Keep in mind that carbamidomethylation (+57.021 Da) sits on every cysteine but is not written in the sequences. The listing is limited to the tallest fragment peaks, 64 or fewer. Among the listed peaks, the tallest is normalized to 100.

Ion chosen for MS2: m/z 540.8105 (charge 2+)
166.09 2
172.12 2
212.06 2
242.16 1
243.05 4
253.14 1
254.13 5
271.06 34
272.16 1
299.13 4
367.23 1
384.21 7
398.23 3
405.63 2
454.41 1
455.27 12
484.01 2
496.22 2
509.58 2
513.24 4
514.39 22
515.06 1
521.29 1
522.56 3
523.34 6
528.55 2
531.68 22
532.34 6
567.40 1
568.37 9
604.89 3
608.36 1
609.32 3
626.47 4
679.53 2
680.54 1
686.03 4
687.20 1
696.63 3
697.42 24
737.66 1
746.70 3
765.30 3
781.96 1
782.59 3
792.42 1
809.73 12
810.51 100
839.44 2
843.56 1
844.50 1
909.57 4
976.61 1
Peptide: NGVIELGVGSK[Label:13C(6)15N(2)]
Match probability: 99%
Could also be: none
Formula: C40[13C]6H81N11[15N]2O16
Error: -0.2 ppm
Explained intensity: 71%
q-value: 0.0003
Taxon: Staphylococcus aureus
Observed mass: 1079.606 Da
Fragment assignments: [(172.12, "b2"), (242.16, "y2"), (243.05, "a3"), (254.13, "b3-NH3"), (271.06, "b3"), (299.13, "y3"), (384.21, "b4"), (398.23, "y4"), (455.27, "y5"), (496.22, "b5-NH3"), (513.24, "b5"), (531.68, "precursor-H2O++"), (568.37, "y6"), (609.32, "b6-NH3"), (626.47, "b6"), (697.42, "y7"), (782.59, "b8"), (810.51, "y8"), (839.44, "b9")]

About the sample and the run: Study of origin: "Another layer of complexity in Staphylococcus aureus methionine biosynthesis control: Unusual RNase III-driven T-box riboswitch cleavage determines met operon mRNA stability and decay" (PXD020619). Source organism: Staphylococcus aureus subsp. aureus str. Newman. Protein cleavage by trypsin. The spectra were recorded with CID fragmentation. Fragment masses are of low resolution, good to about 0.5 m/z.